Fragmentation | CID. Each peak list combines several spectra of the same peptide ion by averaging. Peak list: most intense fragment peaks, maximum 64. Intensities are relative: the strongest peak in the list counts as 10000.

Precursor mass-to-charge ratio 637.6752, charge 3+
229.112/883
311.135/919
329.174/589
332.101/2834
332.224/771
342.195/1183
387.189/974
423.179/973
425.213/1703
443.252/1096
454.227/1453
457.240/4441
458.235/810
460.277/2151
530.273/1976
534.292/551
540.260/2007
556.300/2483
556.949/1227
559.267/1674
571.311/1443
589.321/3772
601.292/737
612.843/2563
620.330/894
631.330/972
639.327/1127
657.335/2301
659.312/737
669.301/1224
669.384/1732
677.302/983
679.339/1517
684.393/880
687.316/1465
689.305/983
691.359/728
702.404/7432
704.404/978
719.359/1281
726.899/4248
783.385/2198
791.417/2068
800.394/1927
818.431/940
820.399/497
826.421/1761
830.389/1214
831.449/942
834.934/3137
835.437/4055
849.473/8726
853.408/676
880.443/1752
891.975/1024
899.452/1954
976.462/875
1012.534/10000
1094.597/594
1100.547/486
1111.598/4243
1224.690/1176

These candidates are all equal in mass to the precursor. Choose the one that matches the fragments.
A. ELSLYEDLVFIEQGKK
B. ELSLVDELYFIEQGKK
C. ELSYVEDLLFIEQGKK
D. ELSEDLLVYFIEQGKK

Option D. Counting the matched b and y ions gives 8 for A, 11 for B, 7 for C and 17 for D.

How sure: almost certain, 99%
Peak assignments:
1012.53 → y(8)
849.47 → y(7)
702.40 → y(6)
726.90 → y(12)(2+)
1111.60 → y(9)
835.44 → y(14)(2+) isotope
589.32 → y(5)
834.93 → y(14)(2+)
332.10 → int. SED
612.84 → y(10)(2+)
556.30 → y(9)(2+)
460.28 → y(4)
791.42 → y(13)(2+)
899.45 → b(8)
800.39 → b(7)
826.42 → y(14)-NH3(2+)
669.38 → y(11)(2+)
687.32 → b(6)
571.31 → y(5)-H2O
669.30 → b(6)-H2O
342.20 → int. DLL
1224.69 → y(10)
443.25 → y(4)-NH3
831.45 → y(7)-H2O
311.14 → int. YF
229.11 → int. DL
684.39 → y(6)-H2O
332.22 → y(3)
659.31 → a(6)